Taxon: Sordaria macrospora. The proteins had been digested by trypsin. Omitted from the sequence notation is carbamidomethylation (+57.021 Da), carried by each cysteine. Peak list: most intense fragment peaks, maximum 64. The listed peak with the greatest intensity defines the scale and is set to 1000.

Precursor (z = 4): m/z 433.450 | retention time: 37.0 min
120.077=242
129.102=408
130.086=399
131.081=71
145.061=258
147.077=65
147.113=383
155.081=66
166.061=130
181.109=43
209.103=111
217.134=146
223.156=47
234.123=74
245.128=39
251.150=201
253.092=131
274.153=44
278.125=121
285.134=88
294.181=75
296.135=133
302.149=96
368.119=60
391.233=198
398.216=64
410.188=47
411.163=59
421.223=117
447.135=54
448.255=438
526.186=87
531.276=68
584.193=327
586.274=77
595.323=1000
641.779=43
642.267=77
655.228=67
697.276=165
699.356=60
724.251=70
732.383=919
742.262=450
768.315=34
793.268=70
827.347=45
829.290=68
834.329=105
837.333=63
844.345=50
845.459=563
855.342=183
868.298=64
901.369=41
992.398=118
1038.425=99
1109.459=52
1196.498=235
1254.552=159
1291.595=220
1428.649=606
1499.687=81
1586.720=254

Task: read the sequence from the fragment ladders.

The neutral mass calculated from the precursor m/z 433.450 and charge 4+ is 1729.771 Da.

y series, read from the C-terminus, beginning at water plus a proton (19.018):
y1 147.113: +128.095 = K
y2 294.181: +147.068 = F
y3 391.233: +97.052 = P
y4 448.255: +57.022 = G
y5 595.323: +147.068 = F
y6 732.383: +137.060 = H
y7 845.459: +113.076 = L/I
y ion 1291.595: +446.136 = residues left unassigned
y ion 1428.649: +137.054 = H
y ion 1499.687: +71.038 = A
y ion 1586.720: +87.033 = S
What is left from the last y ion to MH+: 144.06 = tentatively G + S, order unknown

Sequence with mass gaps: [144.06]SAH[446.136]LHFGPFK. I and L are not distinguished.

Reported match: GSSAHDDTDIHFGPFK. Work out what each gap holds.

GS accounts for the 144.06 gap (calc. 144.053).
DDTD accounts for the 446.136 gap (calc. 446.129).
The whole peptide comes to 1729.770 Da, against 1729.771 measured.

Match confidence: confident, 99%
Peak identities: y1-H2O+ at 129.102, y1-NH3+ at 130.086, b2+ at 145.061, y1+ at 147.113, internal-GP at 155.081, internal-AH-CO at 181.109, internal-AH at 209.103, internal-PF-CO at 217.134, internal-IH-CO at 223.156, internal-PF at 245.128, internal-IH at 251.150, internal-HD at 253.092, internal-SAH-H2O at 278.125, internal-HF at 285.134, y2+ at 294.181, internal-SAH at 296.135, internal-FGP at 302.149, internal-HDD at 368.119, y3+ at 391.233, internal-IHF at 398.216, internal-SAHD at 411.163, internal-DDTD at 447.135, y4+ at 448.255, y9++ at 531.276, y5+ at 595.323, b12++ at 642.267, y6+ at 732.383, y7+ at 845.459, b9-H2O+ at 868.298, y11+ at 1291.595, y12+ at 1428.649, y13+ at 1499.687, y14+ at 1586.720